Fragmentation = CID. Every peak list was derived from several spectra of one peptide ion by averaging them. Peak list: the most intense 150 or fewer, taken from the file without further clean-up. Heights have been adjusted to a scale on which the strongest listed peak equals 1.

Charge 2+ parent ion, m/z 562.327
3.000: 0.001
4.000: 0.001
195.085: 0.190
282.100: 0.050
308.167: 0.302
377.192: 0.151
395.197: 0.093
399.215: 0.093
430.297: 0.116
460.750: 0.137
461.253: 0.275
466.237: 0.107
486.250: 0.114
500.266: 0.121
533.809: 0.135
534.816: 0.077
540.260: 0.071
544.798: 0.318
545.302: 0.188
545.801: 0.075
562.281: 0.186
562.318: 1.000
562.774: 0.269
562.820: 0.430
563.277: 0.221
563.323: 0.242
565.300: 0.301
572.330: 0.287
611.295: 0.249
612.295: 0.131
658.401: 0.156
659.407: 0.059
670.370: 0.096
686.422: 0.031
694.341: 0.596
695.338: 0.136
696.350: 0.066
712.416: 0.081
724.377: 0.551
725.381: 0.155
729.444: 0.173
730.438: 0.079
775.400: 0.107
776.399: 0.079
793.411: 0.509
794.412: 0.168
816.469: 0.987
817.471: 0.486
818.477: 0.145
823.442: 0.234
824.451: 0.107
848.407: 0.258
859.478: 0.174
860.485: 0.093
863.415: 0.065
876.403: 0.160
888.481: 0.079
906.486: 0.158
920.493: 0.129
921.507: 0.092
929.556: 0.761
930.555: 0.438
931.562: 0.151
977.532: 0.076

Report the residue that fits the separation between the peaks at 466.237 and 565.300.
A gap of 99.063 fits valine (V), residue mass 99.068.

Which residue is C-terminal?
Lysine [K].

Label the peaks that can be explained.
430.297 y(4), 658.401 y(6) +VE, 729.444 y(7) +A, 816.469 y(8) +S, 929.556 y(9) +L, 533.809 y(10)^2 +H, 195.085 b(2) +GH, 308.167 b(3) +L, 395.197 b(4) +S, 466.237 b(5) +A, 565.300 b(6) +V, 694.341 b(7) +E, 793.411 b(8) +V, 906.486 b(9) +L, 977.532 b(10) +A, 712.416 y(7)-17, 377.192 b(4)-18, 775.400 b(8)-18, 888.481 b(9)-18, 562.318 p^2, 399.215 internal AVEV, 562.820 p^2 iso1, 563.323 p^2 iso2, 659.407 y(6) iso1, 695.338 b(7) iso1, 696.350 b(7) iso2, 730.438 y(7) iso1, 776.399 b(8)-18 iso1, 794.412 b(8) iso1, 817.471 y(8) iso1, 818.477 y(8) iso2, 930.555 y(9) iso1, 931.562 y(9) iso2

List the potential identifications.
GHLSAVEVLAK [99%]

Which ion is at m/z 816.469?
mz=816.469; ion=y(8); description=the last 8 residues (SAVEVLAK), charge 1+

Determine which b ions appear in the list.
b2, b3, b4, b5, b6, b7, b8, b9 and b10.